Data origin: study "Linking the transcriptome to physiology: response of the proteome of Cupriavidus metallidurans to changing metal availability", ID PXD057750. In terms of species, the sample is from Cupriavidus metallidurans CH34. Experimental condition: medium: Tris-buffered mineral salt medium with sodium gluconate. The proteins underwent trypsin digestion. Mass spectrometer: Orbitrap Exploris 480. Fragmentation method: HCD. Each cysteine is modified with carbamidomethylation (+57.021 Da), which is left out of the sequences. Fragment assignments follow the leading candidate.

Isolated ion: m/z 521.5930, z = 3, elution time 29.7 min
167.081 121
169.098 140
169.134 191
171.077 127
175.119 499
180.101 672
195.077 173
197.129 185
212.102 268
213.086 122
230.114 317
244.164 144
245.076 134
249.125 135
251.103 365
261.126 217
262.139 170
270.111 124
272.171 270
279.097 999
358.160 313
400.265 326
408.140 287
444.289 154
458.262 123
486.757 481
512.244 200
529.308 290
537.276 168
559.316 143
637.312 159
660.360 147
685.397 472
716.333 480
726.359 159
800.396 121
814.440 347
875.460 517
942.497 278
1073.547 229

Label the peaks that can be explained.
175.119 [y1+], 716.333 [y12-H2O++], 685.397 [y6+], 814.440 [y7+], 400.265 [y3+], 529.308 [y4+], 942.497 [y8+], 272.171 [y2+], 1073.547 [y9+], 261.126 [b2+], 197.129 [b2-CH4SO+], 537.276 [y9++]

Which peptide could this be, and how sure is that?
IM(+15.99)TQMQEGVEKPR
Reliability: high

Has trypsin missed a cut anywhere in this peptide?
Count: 0.

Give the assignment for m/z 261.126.
That peak, m/z 261.126, is b2+: the first 2 residues (IM), charge 1+.

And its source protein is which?
Transcription termination/antitermination protein NusG (nusG, Q1LI15), residues 123 to 135.